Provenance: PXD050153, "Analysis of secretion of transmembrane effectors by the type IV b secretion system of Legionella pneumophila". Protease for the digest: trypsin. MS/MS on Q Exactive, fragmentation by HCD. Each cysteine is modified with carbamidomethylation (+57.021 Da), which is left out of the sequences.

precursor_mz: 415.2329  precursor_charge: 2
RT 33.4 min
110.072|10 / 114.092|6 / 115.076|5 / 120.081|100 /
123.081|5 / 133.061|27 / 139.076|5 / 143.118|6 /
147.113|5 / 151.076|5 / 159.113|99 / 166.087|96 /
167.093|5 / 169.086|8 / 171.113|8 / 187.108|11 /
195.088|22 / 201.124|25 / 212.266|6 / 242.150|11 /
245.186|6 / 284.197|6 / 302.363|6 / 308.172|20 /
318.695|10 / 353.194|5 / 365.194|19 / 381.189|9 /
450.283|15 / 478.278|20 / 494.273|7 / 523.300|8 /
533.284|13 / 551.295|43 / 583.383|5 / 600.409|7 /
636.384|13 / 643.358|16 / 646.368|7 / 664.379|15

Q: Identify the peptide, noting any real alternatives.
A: SVGHLGIF
Est. probability: 98%
Could also be: none

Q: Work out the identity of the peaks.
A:
- 110.07: Imm-H
- 120.08: Imm-F
- 143.12: int. LG-CO
- 159.11: a(2)
- 166.09: y(1)
- 167.09: int. GH-CO
- 171.11: int. LG
- 187.11: b(2)
- 195.09: int. GH
- 284.20: int. LGI
- 308.17: int. GHL
- 353.19: a(4)
- 365.19: int. GHLG
- 381.19: b(4)
- 494.27: b(5)
- 523.30: a(6)
- 533.28: b(6)-H2O
- 551.30: b(6)
- 636.38: a(7)
- 643.36: y(6)
- 646.37: b(7)-H2O
- 664.38: b(7)

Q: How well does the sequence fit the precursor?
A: We calculate m/z 415.2320, so the error is +2.2 ppm.

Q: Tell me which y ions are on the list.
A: y1 and y6.

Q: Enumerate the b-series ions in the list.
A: b2, b4, b5, b6 and b7.

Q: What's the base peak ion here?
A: m/z 120.081: Imm-F, the immonium ion of phenylalanine.